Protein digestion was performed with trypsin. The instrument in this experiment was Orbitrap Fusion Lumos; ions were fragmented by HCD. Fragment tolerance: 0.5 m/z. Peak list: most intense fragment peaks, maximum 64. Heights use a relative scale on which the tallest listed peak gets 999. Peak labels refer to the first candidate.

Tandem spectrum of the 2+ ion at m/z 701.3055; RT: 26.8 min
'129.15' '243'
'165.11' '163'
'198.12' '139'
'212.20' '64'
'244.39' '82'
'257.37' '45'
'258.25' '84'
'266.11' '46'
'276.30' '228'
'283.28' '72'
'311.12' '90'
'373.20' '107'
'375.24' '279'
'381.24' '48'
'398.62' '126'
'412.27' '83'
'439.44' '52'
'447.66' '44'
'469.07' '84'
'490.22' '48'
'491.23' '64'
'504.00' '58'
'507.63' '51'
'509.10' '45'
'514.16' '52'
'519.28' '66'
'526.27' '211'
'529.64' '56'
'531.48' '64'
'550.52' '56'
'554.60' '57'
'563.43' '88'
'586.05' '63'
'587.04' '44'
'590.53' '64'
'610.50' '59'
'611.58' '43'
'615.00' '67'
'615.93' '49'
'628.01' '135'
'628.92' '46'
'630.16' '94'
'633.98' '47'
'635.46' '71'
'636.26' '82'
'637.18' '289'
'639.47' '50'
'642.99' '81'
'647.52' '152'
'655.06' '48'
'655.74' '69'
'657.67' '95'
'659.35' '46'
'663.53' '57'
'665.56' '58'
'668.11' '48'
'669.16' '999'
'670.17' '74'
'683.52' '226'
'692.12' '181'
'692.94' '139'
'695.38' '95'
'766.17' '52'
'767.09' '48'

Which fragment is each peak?
412.27 (y3), 526.27 (y5), 628.01 (y11++), 375.24 (b3), 490.22 (b4), 129.15 (y1-H2O), 258.25 (y2-NH3 or b2-H2O)

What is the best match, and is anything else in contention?
M(+15.99)QVDQEEGGHQK - 99%

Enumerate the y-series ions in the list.
y3, y5 and y11.